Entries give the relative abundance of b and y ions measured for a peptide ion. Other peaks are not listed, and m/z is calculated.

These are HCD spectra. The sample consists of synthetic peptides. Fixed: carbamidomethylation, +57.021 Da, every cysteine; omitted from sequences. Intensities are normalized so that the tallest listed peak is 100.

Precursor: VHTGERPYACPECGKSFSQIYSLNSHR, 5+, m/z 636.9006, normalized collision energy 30
175.119, 10 (y1)
200.109, 1 (y3²⁺)
237.135, 52 (b2)
257.130, 4 (y4²⁺)
312.178, 5 (y2)
313.672, 6 (y5²⁺)
338.182, 7 (b3)
357.188, 11 (y6²⁺)
399.210, 17 (y3)
438.720, 17 (y7²⁺)
466.547, 1 (b12³⁺)
495.262, 4 (y8²⁺)
506.254, 4 (b9²⁺)
513.253, 57 (y4)
586.269, 21 (b10²⁺)
595.290, 2 (y15³⁺)
626.337, 35 (y5)
638.304, 1 (y16³⁺)
659.630, 2 (b17³⁺)
670.655, 3 (y17³⁺)
688.640, 11 (b18³⁺)
699.317, 11 (b12²⁺)
713.369, 100 (y6)
719.857, 2 (y12²⁺)
731.326, 12 (b19³⁺)
769.021, 5 (b20³⁺)
779.332, 6 (b13²⁺)
807.843, 7 (b14²⁺)
812.416, 2 (y14²⁺)
871.891, 4 (b15²⁺)
876.432, 64 (y7)
892.431, 4 (y15²⁺)
915.406, 1 (b16²⁺)
989.516, 8 (y8)
1005.479, 6 (y17²⁺)
1011.501, 1 (b9)
1096.486, 7 (b19²⁺)
1171.531, 2 (b10)

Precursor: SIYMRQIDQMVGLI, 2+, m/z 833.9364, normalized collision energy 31
132.102, 22 (y1)
201.123, 28 (b2)
245.186, 46 (y2)
302.207, 17 (y3)
364.187, 13 (b3)
401.276, 10 (y4)
504.253, 5 (b8²⁺)
532.316, 3 (y5)
568.282, 100 (b9²⁺)
633.802, 48 (b10²⁺)
651.328, 15 (b5)
652.347, 4 (y11²⁺)
683.336, 5 (b11²⁺)
711.847, 16 (b12²⁺)
779.387, 19 (b6)
892.471, 42 (b7)
1007.498, 73 (b8)
1135.556, 98 (b9)
1172.646, 4 (y10)
1266.597, 79 (b10)
1365.665, 48 (b11)
1422.687, 75 (b12)
1466.749, 8 (y12)
1535.771, 4 (b13)

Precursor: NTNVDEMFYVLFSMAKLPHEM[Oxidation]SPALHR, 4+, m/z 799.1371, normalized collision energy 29
175.119, 37 (y1)
216.098, 100 (b2)
330.141, 18 (b3)
429.209, 23 (b4)
547.264, 14 (y9²⁺)
593.352, 8 (y5)
595.790, 26 (y10²⁺)
623.315, 11 (y16³⁺)
652.332, 17 (y11²⁺)
661.010, 8 (y17³⁺)
716.380, 13 (y12²⁺)
748.387, 18 (y19³⁺)
751.898, 27 (y13²⁺)
797.410, 33 (y20³⁺)
817.419, 27 (y14²⁺)
827.419, 13 (y7)
841.090, 15 (y21³⁺)
860.935, 61 (y15²⁺)
922.446, 42 (y23³⁺)
923.762, 9 (b24³⁺)
934.469, 90 (y16²⁺)
955.469, 21 (y24³⁺)
991.011, 73 (y17²⁺)
993.484, 22 (y25³⁺)
1040.545, 62 (y18²⁺)
1122.077, 30 (y19²⁺)
1190.573, 51 (y10)
1195.611, 18 (y20²⁺)
1303.658, 16 (y11)

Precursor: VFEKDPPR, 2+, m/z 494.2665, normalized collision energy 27
175.119, 4 (y1)
247.144, 13 (b2)
272.172, 1 (y2)
306.677, 3 (y5²⁺)
369.224, 100 (y3)
371.198, 8 (y6²⁺)
376.187, 5 (b3)
444.732, 23 (y7²⁺)
484.251, 8 (y4)
504.282, 4 (b4)
612.346, 8 (y5)
619.309, 50 (b5)
716.361, 1 (b6)
741.389, 20 (y6)
888.457, 3 (y7)

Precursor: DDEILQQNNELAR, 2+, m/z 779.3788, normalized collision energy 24
175.119, 11 (y1)
231.061, 17 (b2)
246.156, 18 (y2)
359.240, 11 (y3)
360.104, 99 (b3)
473.188, 69 (b4)
486.746, 9 (y8²⁺)
488.283, 5 (y4)
543.289, 13 (y9²⁺)
586.272, 28 (b5)
599.831, 16 (y10²⁺)
602.326, 11 (y5)
664.352, 5 (y11²⁺)
714.330, 9 (b6)
716.369, 38 (y6)
842.389, 6 (b7)
844.427, 71 (y7)
956.432, 5 (b8)
972.486, 100 (y8)
1070.475, 2 (b9)
1085.570, 94 (y9)
1198.654, 9 (y10)
1199.517, 5 (b10)
1312.602, 3 (b11)
1327.696, 1 (y11)

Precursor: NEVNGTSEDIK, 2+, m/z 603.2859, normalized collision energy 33
147.113, 12 (y1)
244.093, 100 (b2)
260.197, 25 (y2)
343.161, 36 (b3)
375.224, 12 (y3)
457.204, 1 (b4)
504.266, 6 (y4)
514.226, 1 (b5)
591.298, 20 (y5)
692.346, 11 (y6)
749.368, 42 (y7)
863.411, 92 (y8)
962.479, 62 (y9)
1091.521, 1 (y10)